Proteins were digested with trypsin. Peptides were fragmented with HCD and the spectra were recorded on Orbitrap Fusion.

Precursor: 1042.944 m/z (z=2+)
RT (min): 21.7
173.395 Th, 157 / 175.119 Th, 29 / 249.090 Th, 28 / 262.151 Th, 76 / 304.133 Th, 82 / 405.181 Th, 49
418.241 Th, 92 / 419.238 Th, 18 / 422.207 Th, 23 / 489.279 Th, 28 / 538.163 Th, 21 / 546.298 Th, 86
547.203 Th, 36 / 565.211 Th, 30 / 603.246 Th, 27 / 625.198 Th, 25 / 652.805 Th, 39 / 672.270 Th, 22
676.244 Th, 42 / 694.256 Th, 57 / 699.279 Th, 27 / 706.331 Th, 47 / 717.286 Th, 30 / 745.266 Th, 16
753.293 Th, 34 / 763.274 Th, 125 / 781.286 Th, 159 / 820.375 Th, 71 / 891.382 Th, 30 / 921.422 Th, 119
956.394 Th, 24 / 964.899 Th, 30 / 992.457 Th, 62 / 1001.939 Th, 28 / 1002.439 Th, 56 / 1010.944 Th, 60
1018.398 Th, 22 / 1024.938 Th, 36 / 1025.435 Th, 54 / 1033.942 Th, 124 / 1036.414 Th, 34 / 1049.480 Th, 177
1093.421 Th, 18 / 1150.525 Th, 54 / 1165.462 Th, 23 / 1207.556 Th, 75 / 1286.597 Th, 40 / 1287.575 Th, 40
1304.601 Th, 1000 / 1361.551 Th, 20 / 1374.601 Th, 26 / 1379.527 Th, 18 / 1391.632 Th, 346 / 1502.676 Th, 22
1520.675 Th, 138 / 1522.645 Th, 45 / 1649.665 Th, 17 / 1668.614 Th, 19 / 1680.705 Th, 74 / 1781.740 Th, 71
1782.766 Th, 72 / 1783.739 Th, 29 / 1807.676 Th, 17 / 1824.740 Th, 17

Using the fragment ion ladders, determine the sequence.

A precursor at m/z 1042.944 with charge 2+ means a neutral mass of 2083.873 Da.

y series, reading in from the C-terminus, initial value water plus a proton (19.018):
y1 175.119: +156.101 = R
y2 262.151: +87.032 = S
y(n) 418.241: +156.090 = a gap that may be R, or G + V (this step gives no order)
y(n) 489.279: +71.038 = A
y(n) 546.298: +57.019 = G
y(n) 706.331: +160.033 = C(+57.02)
y(n) 820.375: +114.044 = N
y(n) 921.422: +101.047 = T
y(n) 992.457: +71.035 = A
y(n) 1049.480: +57.023 = G
y(n) 1150.525: +101.045 = T
y(n) 1207.556: +57.031 = G
y(n) 1304.601: +97.045 = P
y(n) 1391.632: +87.031 = S
y(n) 1520.675: +129.043 = E
y(n) 1680.705: +160.030 = C(+57.02)
y(n) 1781.740: +101.035 = T
The whole peptide (MH+) lies 303.14 above the last y ion, matching a gap that may be M(+15.99) + R (this step gives no order)

b series from the N-terminal end, starting value H+ (1.007):
b(n) 304.133: +303.126 = a gap that may be M(+15.99) + R (this step gives no order)
b(n) 405.181: +101.048 = T
b(n) 565.211: +160.030 = C(+57.02)
b(n) 694.256: +129.045 = E
b(n) 781.286: +87.030 = S
b(n) 1036.414: +255.128 = a gap that this step does not resolve
b(n) 1093.421: +57.007 = G

Reading, N- to C-terminus: [303.126]TC(+57.02)ESPGTGATNC(+57.02)GA[156.090]SR (unresolved stretches are given as masses).

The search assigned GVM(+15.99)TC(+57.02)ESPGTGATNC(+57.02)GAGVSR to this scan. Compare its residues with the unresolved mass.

Gap 303.126 -> GVM(+15.99) (303.125)
Gap 156.090 -> GV (156.090)
The whole peptide comes to 2083.872 Da, against 2083.873 measured.

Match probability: 0.99
Fragment ions: 175.119 (y_1), 249.090 (int. M(+15.99)T), 262.151 (y_2), 304.133 (b_3), 405.181 (b_4), 418.241 (y_4), 489.279 (y_5), 538.163 (int. M(+15.99)TC(+57.02)E), 546.298 (y_6), 547.203 (b_5-H2O), 565.211 (b_5), 652.805 (y_14^2+), 676.244 (b_6-H2O), 694.256 (b_6), 706.331 (y_7), 717.286 (b_7-CH4SO), 753.293 (a_7), 763.274 (b_7-H2O), 781.286 (b_7), 820.375 (y_8), 891.382 (y_18^2+), 921.422 (y_9), 956.394 (y_19-NH3^2+), 964.899 (y_19^2+), 992.457 (y_10), 1010.944 (precursor-CH4SO^2+), 1018.398 (b_10-H2O), 1033.942 (precursor-H2O^2+), 1036.414 (b_10), 1049.480 (y_11), 1093.421 (b_11), 1150.525 (y_12), 1207.556 (y_13), 1286.597 (y_14-H2O), 1287.575 (y_14-NH3), 1304.601 (y_14), 1361.551 (b_14-H2O), 1374.601 (y_15-NH3), 1391.632 (y_15), 1502.676 (y_16-H2O), 1520.675 (y_16), 1680.705 (y_17), 1781.740 (y_18)